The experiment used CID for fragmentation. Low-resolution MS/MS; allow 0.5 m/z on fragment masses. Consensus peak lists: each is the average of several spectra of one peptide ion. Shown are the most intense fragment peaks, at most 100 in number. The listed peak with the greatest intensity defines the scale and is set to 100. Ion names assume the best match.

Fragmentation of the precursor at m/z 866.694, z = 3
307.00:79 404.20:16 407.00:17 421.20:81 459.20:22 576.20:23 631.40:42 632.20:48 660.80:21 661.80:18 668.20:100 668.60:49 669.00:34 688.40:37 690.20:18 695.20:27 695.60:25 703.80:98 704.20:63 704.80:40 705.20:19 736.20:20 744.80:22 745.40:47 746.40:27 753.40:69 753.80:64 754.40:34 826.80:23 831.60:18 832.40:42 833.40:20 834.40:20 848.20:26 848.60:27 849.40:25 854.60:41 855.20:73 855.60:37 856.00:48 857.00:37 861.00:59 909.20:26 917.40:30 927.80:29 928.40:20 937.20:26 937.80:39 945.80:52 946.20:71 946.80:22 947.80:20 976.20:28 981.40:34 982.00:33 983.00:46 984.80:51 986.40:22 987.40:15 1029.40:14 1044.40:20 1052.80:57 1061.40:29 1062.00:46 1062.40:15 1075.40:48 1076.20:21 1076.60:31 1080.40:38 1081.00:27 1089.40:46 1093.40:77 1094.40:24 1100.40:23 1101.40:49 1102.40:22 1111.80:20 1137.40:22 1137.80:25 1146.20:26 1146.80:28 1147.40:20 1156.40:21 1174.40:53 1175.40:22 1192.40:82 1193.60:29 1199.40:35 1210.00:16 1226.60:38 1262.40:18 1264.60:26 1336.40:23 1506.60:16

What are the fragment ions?
307.00: y2 | 404.20: y3-NH3 | 421.20: y3 | 459.20: b4-H2O | 631.40: y5 | 632.20: b13^2+ | 660.80: b14^2+ | 668.20: y13^2+ | 688.40: y6 | 690.20: b6-H2O | 703.80: y14^2+ | 745.40: y7 | 746.40: y7 isotope | 753.40: y15^2+ | 826.80: b17^2+ | 831.60: y17^2+ | 832.40: y8 | 833.40: y8 isotope | 861.00: p-H2O^3+ | 917.40: y19^2+ | 927.80: b19^2+ | 946.20: y20^2+ | 981.40: y21^2+ | 984.80: b21^2+ | 986.40: y10-H2O | 987.40: y10-H2O isotope | 1061.40: y22^2+ | 1089.40: b23^2+ | 1093.40: b11 | 1094.40: b11 isotope | 1100.40: y11-H2O | 1137.40: b24-H2O^2+ | 1146.80: b24^2+ | 1192.40: b12 | 1193.60: b12 isotope | 1226.60: b25^2+

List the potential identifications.
ETM(+15.99)VC(+57.02)AGGDGVVAGC(+57.02)NGDSGGPLNC(+57.02)K
Estimated probability: 0.99
Next best: none

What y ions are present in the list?
y2, y3, y5, y6, y7, y8, y13, y14, y15, y17, y19, y20, y21 and y22.